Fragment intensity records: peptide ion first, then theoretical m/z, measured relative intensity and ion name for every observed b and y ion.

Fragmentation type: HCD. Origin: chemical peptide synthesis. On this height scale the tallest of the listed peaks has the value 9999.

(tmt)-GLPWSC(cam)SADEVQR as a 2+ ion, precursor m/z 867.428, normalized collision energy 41
175.119:6098 = y1
287.192:9999 = b1
303.178:700 = y2
400.276:5400 = b2
402.246:1700 = y3
497.328:500 = b3
531.289:4899 = y4
646.315:400 = y5
683.408:1100 = b4
717.353:500 = y6
770.440:700 = b5
804.385:400 = y7
930.471:300 = b6
964.415:400 = y8
1017.503:200 = b7
1051.447:1200 = y9
1203.567:700 = b9
1237.527:600 = y10
1332.609:300 = b10
1334.579:1700 = y11

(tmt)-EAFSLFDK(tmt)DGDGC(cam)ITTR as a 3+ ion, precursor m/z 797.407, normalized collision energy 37
175.119:4399 = y1
276.167:900 = y2
359.213:5200 = b1
377.214:900 = y3
430.250:3601 = b2
490.298:500 = y4
577.318:2800 = b3
650.329:300 = y5
664.350:3501 = b4
676.346:5898 = y10^2
698.897:800 = b8^2
707.350:9999 = y6
733.859:500 = y11^2
756.411:3501 = b9^2
777.434:2099 = b5
784.922:400 = b10^2
807.393:700 = y12^2
822.377:300 = y7
842.435:3401 = b11^2
863.935:400 = y13^2
870.946:800 = b12^2
879.399:5297 = y8
907.451:900 = y14^2
924.503:700 = b6
950.961:1400 = b13^2
980.985:500 = y15^2
994.426:800 = y9
1007.503:400 = b14^2
1016.504:900 = y16^2
1039.530:2600 = b7
1058.027:100 = b15^2
1108.551:900 = b16^2
1351.684:200 = y10
1466.711:200 = y11
1613.779:100 = y12

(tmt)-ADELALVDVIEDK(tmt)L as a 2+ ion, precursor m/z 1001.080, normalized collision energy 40
301.207:2300 = b1
416.234:6401 = b2
489.360:8798 = y2
545.277:9198 = b3
604.387:2300 = y3
658.361:9101 = b4
729.398:9999 = b5
733.429:2800 = y4
842.482:6000 = b6
846.513:2300 = y5
941.551:1600 = b7
945.582:2300 = y6
1056.578:5800 = b8
1060.609:1800 = y7
1155.646:1899 = b9
1159.677:1400 = y8

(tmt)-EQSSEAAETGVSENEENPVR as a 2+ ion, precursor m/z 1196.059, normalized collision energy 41
175.119:6899 = y1
359.213:9999 = b1
371.240:6000 = y3
485.283:6298 = y4
487.271:6401 = b2
574.303:3401 = b3
614.326:3501 = y5
661.335:4899 = b4
743.368:1100 = y6
790.378:8500 = b5
857.411:2900 = y7
861.415:6201 = b6
932.452:4299 = b7
986.454:1000 = y8
1061.495:2800 = b8
1073.486:1999 = y9
1162.542:1000 = b9
1219.564:1300 = b10
1229.576:2199 = y11
1330.623:1899 = y12

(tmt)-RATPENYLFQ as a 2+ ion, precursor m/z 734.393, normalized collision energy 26
147.076:3300 = y1
294.145:4499 = y2
386.271:200 = b1
392.729:500 = b5^2
407.229:300 = y3
449.751:1200 = b6^2
531.282:5800 = b7^2
558.356:1000 = b3
587.825:9999 = b8^2
661.359:7699 = b9^2
784.451:900 = b5
898.494:1400 = b6
910.430:500 = y7
1061.558:2900 = b7
1174.642:6201 = b8
1321.710:2099 = b9

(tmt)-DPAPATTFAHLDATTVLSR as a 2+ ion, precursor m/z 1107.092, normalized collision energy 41
175.119:1899 = y1
262.151:400 = y2
345.197:9999 = b1
375.235:400 = y3
442.250:2199 = b2
474.303:600 = y4
513.287:2900 = b3
575.351:400 = y5
610.340:300 = b4
619.822:400 = b10^2
676.399:500 = y6
681.377:500 = b5
733.878:800 = b12^2
747.436:5600 = y7
782.425:400 = b6
862.463:900 = y8
883.472:500 = b7
975.547:900 = y9
1030.541:500 = b8
1101.578:900 = b9
1112.606:1000 = y10
1183.643:700 = y11
1330.711:500 = y12
1431.759:300 = y13

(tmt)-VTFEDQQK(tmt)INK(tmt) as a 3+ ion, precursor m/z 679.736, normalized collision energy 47
329.239:9999 = b1
376.276:5097 = y1
430.286:5200 = b2
480.834:300 = y4^2
490.319:5000 = y2
544.863:200 = y5^2
577.355:1700 = b3
603.403:2400 = y3
608.893:400 = y6^2
666.406:100 = y7^2
706.397:1700 = b4
717.903:300 = b8^2
821.424:4099 = b5
854.985:200 = y10^2
949.483:1000 = b6
960.661:100 = y4
1077.541:1000 = b7

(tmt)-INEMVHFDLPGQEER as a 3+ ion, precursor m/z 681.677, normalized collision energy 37
175.119:1700 = y1
304.162:1600 = y2
343.254:700 = b1
358.172:600 = y6^2
433.204:200 = y3
457.297:600 = b2
477.257:3200 = b6^2
550.792:600 = b7^2
561.263:200 = y4
586.340:5200 = b3
608.305:6801 = b8^2
614.291:900 = y10^2
618.284:1200 = y5
664.847:600 = b9^2
713.374:100 = b10^2
715.337:8700 = y6
717.380:8598 = b4
741.884:100 = b11^2
816.449:9999 = b5
828.421:5200 = y7
943.448:3999 = y8
953.508:400 = b6
1090.516:4299 = y9
1215.603:300 = b8
1227.575:1000 = y10
1326.644:200 = y11
1328.687:100 = b9

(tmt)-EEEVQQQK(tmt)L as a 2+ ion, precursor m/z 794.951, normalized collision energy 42
359.213:4799 = b1
488.255:4099 = b2
489.360:3501 = y2
617.298:9999 = b3
617.418:2700 = y3
716.366:4699 = b4
745.477:2099 = y4
844.425:3999 = b5
873.536:1500 = y5
972.484:1400 = b6
1100.542:1000 = b7

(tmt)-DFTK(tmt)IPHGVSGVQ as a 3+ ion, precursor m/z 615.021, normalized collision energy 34
147.076:3000 = y1
246.145:500 = y2
345.197:1500 = b1
390.198:300 = y4
475.789:4599 = b4^2
492.266:200 = b2
532.331:9999 = b5^2
580.858:900 = b6^2
649.387:2800 = b7^2
677.898:2400 = b8^2
727.432:1000 = b9^2
770.948:500 = b10^2
780.400:300 = y8
799.459:1899 = b11^2
848.993:600 = b12^2
950.571:300 = b4
1063.655:400 = b5

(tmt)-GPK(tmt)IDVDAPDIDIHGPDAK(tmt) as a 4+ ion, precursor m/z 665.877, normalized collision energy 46
287.192:700 = b1
330.200:200 = y4^2
371.255:600 = b3^2
376.276:2199 = y1
427.240:900 = y6^2
427.797:600 = b4^2
447.313:5600 = y2
485.310:6601 = b5^2
534.845:500 = b6^2
562.340:1200 = y3
592.358:9999 = b7^2
627.877:2199 = b8^2
659.393:2099 = y4
676.403:200 = b9^2
716.414:3899 = y5
733.916:2400 = b10^2
741.502:300 = b3
847.972:900 = b12^2
853.473:300 = y6
969.613:400 = b5
1183.709:700 = b7
1254.746:200 = b8
1309.695:100 = y10

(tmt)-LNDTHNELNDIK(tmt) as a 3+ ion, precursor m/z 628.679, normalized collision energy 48
343.254:2400 = b1
376.276:4499 = y1
405.719:1500 = b5^2
457.297:1899 = b2
462.740:1000 = b6^2
489.360:2500 = y2
527.262:200 = b7^2
572.324:9999 = b3
604.387:500 = y3
673.372:3999 = b4
718.430:500 = y4
810.431:300 = b5
831.514:200 = y5